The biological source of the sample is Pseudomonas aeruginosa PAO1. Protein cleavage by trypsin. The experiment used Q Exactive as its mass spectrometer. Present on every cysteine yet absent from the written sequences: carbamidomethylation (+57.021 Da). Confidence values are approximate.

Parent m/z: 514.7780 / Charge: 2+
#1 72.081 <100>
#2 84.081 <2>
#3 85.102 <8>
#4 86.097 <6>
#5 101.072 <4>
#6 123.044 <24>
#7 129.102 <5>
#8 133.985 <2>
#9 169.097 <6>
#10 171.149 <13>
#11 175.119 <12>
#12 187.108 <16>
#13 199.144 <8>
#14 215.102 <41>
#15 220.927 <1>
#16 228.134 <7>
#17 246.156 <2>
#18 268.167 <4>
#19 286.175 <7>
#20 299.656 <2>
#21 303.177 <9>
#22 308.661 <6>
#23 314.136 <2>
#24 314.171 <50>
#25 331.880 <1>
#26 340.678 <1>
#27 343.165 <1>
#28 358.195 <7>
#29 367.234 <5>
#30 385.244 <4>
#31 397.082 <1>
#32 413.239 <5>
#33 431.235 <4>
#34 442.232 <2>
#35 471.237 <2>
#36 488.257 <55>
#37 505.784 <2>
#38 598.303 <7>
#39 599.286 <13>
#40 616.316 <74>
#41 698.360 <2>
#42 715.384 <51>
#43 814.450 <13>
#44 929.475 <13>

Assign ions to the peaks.
y1 175.119, y2 303.177, y3 431.235, y4 488.257, y5 616.316, y5^2 308.661, y6 715.384, y6^2 358.195, y7 814.450, y8 929.475, b2 215.102, b3 314.171, b4 413.239, y5-NH3 599.286, y6-NH3 698.360, a2 187.108, a3 286.175, a4 385.244, int(VV-CO) 171.149, int(VV) 199.144, int(VQ) 228.134, int(DVVQ) 442.232, imm. V 72.081, imm. Q 101.072

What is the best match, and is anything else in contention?
VDVVQGQQR (99%)

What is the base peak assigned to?
What appears at m/z 72.081 is imm. V, namely the immonium ion of valine.

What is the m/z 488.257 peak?
The ion y4 accounts for m/z 488.257: the last 4 residues (GQQR), charge 1+.

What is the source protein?
RcpA (rcpA, Q9HW96), residues 42 to 50.

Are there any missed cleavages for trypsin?
Count: 0.